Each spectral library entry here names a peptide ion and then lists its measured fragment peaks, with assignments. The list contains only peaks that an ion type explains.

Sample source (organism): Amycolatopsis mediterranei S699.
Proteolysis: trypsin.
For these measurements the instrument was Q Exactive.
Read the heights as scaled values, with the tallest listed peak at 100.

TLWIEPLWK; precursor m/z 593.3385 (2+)
86.097 42 imm(L/I)
159.091 53 imm(W)
187.144 100 a2
215.138 7 b2
333.191 14 y2
543.329 39 y4
654.359 12 y5-H2O
785.448 22 y6
971.525 31 y7
Chance of being right: 99%

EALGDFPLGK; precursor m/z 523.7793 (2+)
84.081 5 imm(K-NH3)
86.097 100 imm(L/I)
102.055 9 a1
120.081 37 imm(F)
129.102 5 y1-H2O
143.117 19 internal-LG-CO
171.113 9 internal-LG
173.092 9 a2
187.108 10 y2-NH3
201.087 10 b2
204.133 8 y2
242.150 5 internal-ALG
414.270 18 y4
561.334 12 y5
733.396 56 y7
846.464 13 y8
Chance of being right: 99%

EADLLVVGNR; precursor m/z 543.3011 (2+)
84.045 7 imm(E-H2O)
86.097 100 imm(L/I)
88.040 8 imm(D)
102.055 11 a1
175.119 25 y1
298.103 8 b3-H2O
316.113 9 b3
346.183 9 y3
429.194 11 b4
445.251 13 y4
Chance of being right: 98%

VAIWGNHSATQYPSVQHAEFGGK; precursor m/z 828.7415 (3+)
171.113 36 b2
284.198 12 b3
408.223 22 y4
578.792 66 y11^2
608.304 37 y6
734.347 8 y20^3
745.367 38 y7
855.402 10 y8-H2O
873.427 25 y8
972.488 9 y9
1007.978 9 y19^2
1037.517 15 b10
1059.525 28 y10
1101.017 32 y20^2
1148.555 9 b11-NH3
1156.572 100 y11
1165.581 35 b11
1319.640 9 y12
1328.637 32 b12
Chance of being right: 99%